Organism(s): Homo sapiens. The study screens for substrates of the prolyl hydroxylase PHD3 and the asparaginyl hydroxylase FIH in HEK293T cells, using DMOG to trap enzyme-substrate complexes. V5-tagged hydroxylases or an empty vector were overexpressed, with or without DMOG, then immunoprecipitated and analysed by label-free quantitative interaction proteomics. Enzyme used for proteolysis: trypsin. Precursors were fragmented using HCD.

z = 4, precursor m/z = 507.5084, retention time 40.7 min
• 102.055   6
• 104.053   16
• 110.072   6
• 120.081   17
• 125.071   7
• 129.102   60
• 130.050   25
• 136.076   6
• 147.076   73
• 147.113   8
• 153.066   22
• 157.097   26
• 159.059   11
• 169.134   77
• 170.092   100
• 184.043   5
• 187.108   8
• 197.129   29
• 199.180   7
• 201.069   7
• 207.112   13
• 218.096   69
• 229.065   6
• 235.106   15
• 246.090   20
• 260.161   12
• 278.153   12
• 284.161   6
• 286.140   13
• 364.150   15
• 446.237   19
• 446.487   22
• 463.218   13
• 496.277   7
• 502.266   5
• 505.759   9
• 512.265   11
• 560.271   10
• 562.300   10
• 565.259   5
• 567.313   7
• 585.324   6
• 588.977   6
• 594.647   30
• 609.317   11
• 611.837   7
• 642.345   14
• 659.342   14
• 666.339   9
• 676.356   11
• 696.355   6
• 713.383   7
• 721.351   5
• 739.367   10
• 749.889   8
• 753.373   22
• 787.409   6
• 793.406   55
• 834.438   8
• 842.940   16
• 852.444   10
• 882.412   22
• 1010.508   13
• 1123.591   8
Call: NMPVSFEVIKESGPPHMK
Assignment confidence: high, 99%
Monoisotopic mass: 2026.0016 Da
Error: +1.4 ppm
Share of listed intensity explained: 50%
Backbone bonds with an ion: 15 of 17
Organism: Homo sapiens
Order taken from the database: N1-M2, P15-H16
Fragment matches:
immonium E 102.055
immonium M 104.053
immonium H 110.072
immonium F 120.081
y1-H2O 129.102
y1 147.113
a2 218.096
b2-NH3 229.065
b2 246.090
y2 278.153
internal-PVS 284.161
internal-SFE 364.150
y16 4+ 446.237
y16 4+ isotope 446.487
internal-VSFE 463.218
y9 2+ 505.759
y4 512.265
internal-PVSFE 560.271
y10 2+ 562.300
y16 3+ 594.647
y5 609.317
y11 2+ 611.837
internal-PVSFEV 659.342
y6 666.339
y12 2+ 676.356
y13 2+ 749.889
y7 753.373
y14 2+ 793.406
y15 2+ 842.940
y8 882.412
y9 1010.508
y10 1123.591